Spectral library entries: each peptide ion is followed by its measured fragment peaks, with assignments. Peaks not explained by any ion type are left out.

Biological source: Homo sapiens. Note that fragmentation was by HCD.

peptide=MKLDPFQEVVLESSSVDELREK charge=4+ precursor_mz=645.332
120.081=0.18[imm. F] 129.103=0.27[y1-H2O] 130.087=0.07[y1-NH3] 147.113=0.11[y1] 185.165=0.12[VL-CO internal]
201.124=0.08[LD-CO internal] 213.160=0.09[VL internal] 215.139=0.06[LE-CO internal] 217.134=0.12[PF-CO internal] 229.118=0.12[LD internal]
243.134=0.09[LE internal] 245.128=0.08[PF internal] 258.108=0.06[QE internal] 260.143=0.14[b2] 373.187=0.15[PFQ internal]
430.720=0.17[b7^2] 432.260=0.08[y3] 488.256=0.41[b4] 495.243=0.20[b8^2] 502.230=0.14[PFQE internal]
544.775=0.14[b9^2] 575.292=0.30[y10^2] 585.305=0.09[b5] 594.311=0.07[b10^2] 601.299=0.13[PFQEV internal]
630.806=0.12[y11-H2O^2] 639.813=0.49[y11^2] 674.385=0.22[y5] 696.355=0.82[y12^2] 732.375=0.21[b6]
745.889=1.00[y13^2] 789.409=0.21[y6] 795.424=0.34[y14^2] 859.945=0.43[y15^2] 888.479=0.07[y7]
915.466=0.07[y16-NH3^2] 923.971=0.11[y16^2] 975.506=0.09[y8] 989.477=0.40[b8] 1088.544=0.14[b9]
1149.574=0.12[y10] 1187.609=0.07[b10]
Certainty: almost certain

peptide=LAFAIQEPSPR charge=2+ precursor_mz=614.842
120.081=0.49[imm. F] 157.133=0.24[a2] 175.118=0.13[y1] 185.128=0.34[b2] 191.117=0.13[AF-CO internal]
219.112=0.24[AF internal] 242.149=0.10[IQ internal] 255.144=0.05[y2-NH3] 258.107=0.03[QE internal] 272.171=0.08[y2]
290.149=0.16[AFA internal] 332.196=0.40[b3] 348.176=0.04[y6-H2O^2] 359.203=0.04[y3] 375.237=0.13[a4]
403.233=0.31[b4] 413.723=0.07[y7^2] 439.228=0.04[y4-NH3] 456.254=0.80[y4] 488.324=0.04[a5]
516.315=0.04[b5] 522.775=0.07[y9^2] 567.285=0.04[y5-H2O] 585.296=0.43[y5] 605.831=0.10[precursor-H2O^2]
696.331=0.13[y6-NH3] 713.354=1.00[y6] 826.438=0.70[y7] 897.476=0.60[y8] 1044.545=0.43[y9]
1115.579=0.10[y10]
Certainty: highly likely

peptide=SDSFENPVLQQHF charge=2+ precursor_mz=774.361
110.072=0.22[imm. H] 120.081=0.62[imm. F] 169.134=0.04[PV-CO internal] 175.072=0.03[a2] 197.129=0.12[PV internal]
203.067=0.25[b2] 207.113=0.23[SF-CO internal] 214.156=0.10[LQ-CO internal] 226.083=0.03[EN-H2O internal] 235.107=0.18[SF internal]
242.150=0.08[LQ internal] 244.094=0.08[EN internal] 249.123=0.04[FE-CO internal] 272.088=0.29[b3-H2O] 277.119=0.15[FE internal]
290.098=0.33[b3] 303.145=0.25[y2] 311.171=0.04[NPV internal] 364.150=0.09[SFE internal] 391.162=0.21[FEN internal]
409.173=0.04[a4] 413.193=0.10[y3-H2O] 414.177=0.13[y3-NH3] 419.154=0.12[b4-H2O] 431.204=0.12[y3]
437.168=0.03[b4] 438.275=0.04[PVLQ internal] 542.234=0.14[y4-NH3] 548.200=0.10[b5-H2O] 559.263=0.17[y4]
566.212=0.10[b5] 566.330=0.11[PVLQQ internal] 662.244=0.04[b6-H2O] 663.226=0.09[b6-NH3] 672.349=0.34[y5]
680.251=0.04[b6] 703.389=0.13[PVLQQH internal] 771.420=0.09[y6] 851.444=0.11[y7-NH3] 868.469=1.00[y7]
982.508=0.33[y8] 1111.554=0.12[y9]
Certainty: almost certain

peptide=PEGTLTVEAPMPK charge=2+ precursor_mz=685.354
104.053=0.10[imm. M] 129.102=0.98[y1-H2O] 130.086=0.33[y1-NH3] 147.113=0.52[y1] 199.108=0.70[a2]
226.155=0.17[y2-H2O] 227.103=0.64[b2] 244.166=1.00[y2] 284.124=0.35[b3] 367.160=0.21[b4-H2O]
385.171=0.23[b4] 470.262=0.11[a5] 472.259=0.49[y4] 480.243=0.14[b5-H2O] 484.273=0.13[y9-H2O^2]
498.258=0.12[b5] 543.298=0.34[y5] 581.291=0.12[b6-H2O] 672.343=0.21[y6] 676.356=0.17[precursor-H2O^2]
676.849=0.18[precursor-NH3^2] 771.412=0.23[y7] 827.407=0.15[b8] 872.454=0.56[y8] 898.450=0.10[b9]
985.538=0.31[y9] 1086.583=0.10[y10] 1143.614=0.52[y11] 1272.661=0.23[y12]
Certainty: almost certain

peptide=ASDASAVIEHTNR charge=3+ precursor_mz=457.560
110.072=0.16[imm. H] 131.082=0.64[a2] 141.066=0.19[b2-H2O] 143.117=0.10[AV-CO internal] 159.076=0.71[b2]
171.113=0.08[AV internal] 175.071=0.07[SD-CO internal] 175.119=0.23[y1] 187.072=0.19[DA internal] 203.067=0.18[SD internal]
212.103=0.14[ASA-H2O internal] 230.113=0.07[ASA internal] 256.092=0.42[b3-H2O] 258.145=0.18[SAV internal] 264.139=0.12[y4^2]
274.103=0.35[b3] 289.162=0.08[y2] 319.653=0.08[y5-H2O^2] 327.131=0.22[b4-H2O] 328.658=0.08[y5^2]
345.140=0.14[b4] 385.201=0.20[y6^2] 390.210=0.17[y3] 414.160=0.08[b5-H2O] 434.735=0.19[y7^2]
470.255=0.10[y8^2] 513.772=0.17[y9^2] 527.267=0.50[y4] 549.289=0.09[y10^2] 656.311=0.76[y5]
752.371=0.09[y6-NH3] 769.395=1.00[y6] 868.463=0.44[y7] 939.501=0.22[y8] 1026.539=0.16[y9]
Certainty: almost certain